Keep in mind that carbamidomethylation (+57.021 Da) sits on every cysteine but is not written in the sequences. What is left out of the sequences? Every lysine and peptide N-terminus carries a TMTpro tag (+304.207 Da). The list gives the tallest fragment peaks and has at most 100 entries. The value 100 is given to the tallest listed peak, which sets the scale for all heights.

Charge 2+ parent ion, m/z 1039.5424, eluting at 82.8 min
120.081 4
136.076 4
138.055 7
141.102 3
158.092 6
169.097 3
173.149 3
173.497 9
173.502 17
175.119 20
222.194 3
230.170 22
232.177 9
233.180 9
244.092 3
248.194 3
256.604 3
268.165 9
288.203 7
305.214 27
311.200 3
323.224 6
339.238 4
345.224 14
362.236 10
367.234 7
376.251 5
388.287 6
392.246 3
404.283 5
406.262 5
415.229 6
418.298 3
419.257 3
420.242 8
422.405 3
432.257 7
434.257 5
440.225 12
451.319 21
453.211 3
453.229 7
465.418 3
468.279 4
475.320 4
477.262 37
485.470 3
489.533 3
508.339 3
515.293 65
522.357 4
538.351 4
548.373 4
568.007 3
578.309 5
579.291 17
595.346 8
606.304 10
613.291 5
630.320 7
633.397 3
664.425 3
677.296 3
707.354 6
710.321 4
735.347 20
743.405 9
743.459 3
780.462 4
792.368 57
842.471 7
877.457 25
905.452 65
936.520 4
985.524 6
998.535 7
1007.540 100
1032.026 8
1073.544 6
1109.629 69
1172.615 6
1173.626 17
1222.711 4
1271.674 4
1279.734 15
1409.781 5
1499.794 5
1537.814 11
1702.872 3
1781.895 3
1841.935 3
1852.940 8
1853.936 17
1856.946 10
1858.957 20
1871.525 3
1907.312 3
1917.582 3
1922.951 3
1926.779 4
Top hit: GDEEGIPAVVIDM[Oxidation]SGLR 0.99
Modifications: oxidation on M13 | Molecular formula: C82[13C]7H149N21[15N]2O31S | Monoisotopic mass: 2077.0686 Da | Precursor neutral mass: 2077.070 Da
Annotation: 158.092 y1-NH3, 175.119 y1, 268.165 int. GIP, 288.203 y2, 305.214 intact tag, 345.224 y3, 362.236 b1, 367.234 int. PAVV, 415.229 y4-NH3, 432.257 y4, 477.262 b2, 515.293 y5-CH4SO, 578.309 a3, 579.291 y5, 595.346 int. PAVVID, 606.304 b3, 630.320 y6-CH4SO, 677.296 y6-NH3, 707.354 a4, 735.347 b4, 743.405 y7-CH4SO, 792.368 b5, 842.471 y8-CH4SO, 877.457 a6, 905.452 b6, 1007.540 precursor-CH4SO^2, 1073.544 b8, 1109.629 y11-CH4SO, 1172.615 b9, 1173.626 y11, 1222.711 y12-CH4SO, 1271.674 b10, 1279.734 y13-CH4SO, 1499.794 b12, 1537.814 y15-CH4SO

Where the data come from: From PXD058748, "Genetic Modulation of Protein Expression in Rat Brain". Origin (species): Rattus norvegicus. Sample conditions: material: whole brain. Digest: trypsin. Spectra were recorded on Orbitrap Fusion using HCD fragmentation.